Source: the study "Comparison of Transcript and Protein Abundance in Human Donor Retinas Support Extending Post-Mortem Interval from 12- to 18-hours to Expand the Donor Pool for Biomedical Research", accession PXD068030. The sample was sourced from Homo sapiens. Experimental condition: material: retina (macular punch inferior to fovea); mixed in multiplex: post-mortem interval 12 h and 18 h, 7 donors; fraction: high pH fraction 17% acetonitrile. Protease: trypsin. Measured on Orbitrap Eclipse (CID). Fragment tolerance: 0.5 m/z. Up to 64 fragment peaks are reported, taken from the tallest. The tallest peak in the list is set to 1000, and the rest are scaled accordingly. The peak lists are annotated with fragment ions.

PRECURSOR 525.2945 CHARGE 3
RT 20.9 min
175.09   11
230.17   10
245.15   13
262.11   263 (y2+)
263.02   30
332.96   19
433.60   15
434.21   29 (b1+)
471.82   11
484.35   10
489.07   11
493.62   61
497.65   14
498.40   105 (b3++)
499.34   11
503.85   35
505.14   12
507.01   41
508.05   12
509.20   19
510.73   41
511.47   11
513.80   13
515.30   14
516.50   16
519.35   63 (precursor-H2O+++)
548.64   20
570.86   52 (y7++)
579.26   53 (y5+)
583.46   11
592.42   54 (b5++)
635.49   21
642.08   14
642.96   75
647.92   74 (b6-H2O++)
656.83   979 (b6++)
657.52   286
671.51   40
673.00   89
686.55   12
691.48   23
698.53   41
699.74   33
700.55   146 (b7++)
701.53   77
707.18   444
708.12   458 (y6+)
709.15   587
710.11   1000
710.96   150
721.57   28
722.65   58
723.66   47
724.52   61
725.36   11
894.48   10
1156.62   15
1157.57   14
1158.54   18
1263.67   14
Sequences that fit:
  [TMTpro]-EK[TMTpro]ETSESR	near certain, 99%
PTMs: a TMTpro tag on the N-terminus and a TMTpro tag on K2
Molecular formula: C53[13C]14H114N14[15N]4O24
Precursor mass error: +0.8 ppm
Matched intensity: 39%
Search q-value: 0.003
Protein match: Band 4.1-like protein 2 (EPB41L2, O43491)
Protein positions: 65-72
Residues the ladder does not order: T4-S5